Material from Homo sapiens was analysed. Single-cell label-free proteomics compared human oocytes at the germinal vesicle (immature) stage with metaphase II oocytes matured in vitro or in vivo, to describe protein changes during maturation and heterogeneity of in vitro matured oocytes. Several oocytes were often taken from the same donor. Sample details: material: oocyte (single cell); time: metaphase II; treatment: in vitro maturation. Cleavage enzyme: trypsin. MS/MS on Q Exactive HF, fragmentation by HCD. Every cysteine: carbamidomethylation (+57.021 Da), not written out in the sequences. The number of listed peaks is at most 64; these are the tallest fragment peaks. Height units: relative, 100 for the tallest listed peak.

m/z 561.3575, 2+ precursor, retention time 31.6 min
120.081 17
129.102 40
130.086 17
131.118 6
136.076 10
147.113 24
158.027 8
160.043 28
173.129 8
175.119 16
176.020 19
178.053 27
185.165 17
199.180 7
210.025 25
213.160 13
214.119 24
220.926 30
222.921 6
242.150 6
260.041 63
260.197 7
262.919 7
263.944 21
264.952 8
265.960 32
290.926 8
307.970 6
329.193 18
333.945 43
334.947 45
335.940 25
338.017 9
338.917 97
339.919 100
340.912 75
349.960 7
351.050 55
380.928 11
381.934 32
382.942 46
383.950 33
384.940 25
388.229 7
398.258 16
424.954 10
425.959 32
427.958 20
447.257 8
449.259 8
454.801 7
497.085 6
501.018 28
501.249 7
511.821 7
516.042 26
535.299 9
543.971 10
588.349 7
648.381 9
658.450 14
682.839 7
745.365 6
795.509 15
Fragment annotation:
129.102 y1-H2O+
214.119 b2+
147.113 y1+
130.086 y1-NH3+
398.258 y7++
795.509 y7+
658.450 y6+
535.299 b5+
648.381 b6+
454.801 y8++
260.197 y2+
511.821 y9++
Sequence: VNIHAIITLK [90%]
Theoretical neutral mass: 1120.6968 Da
Share of listed intensity explained: 14%
From protein: Leucine-rich repeat-containing protein 40 (LRRC40, Q9H9A6)
Taxon: Homo sapiens
Neutral mass: 1120.700 Da
Stretches of unproven order: I7-T8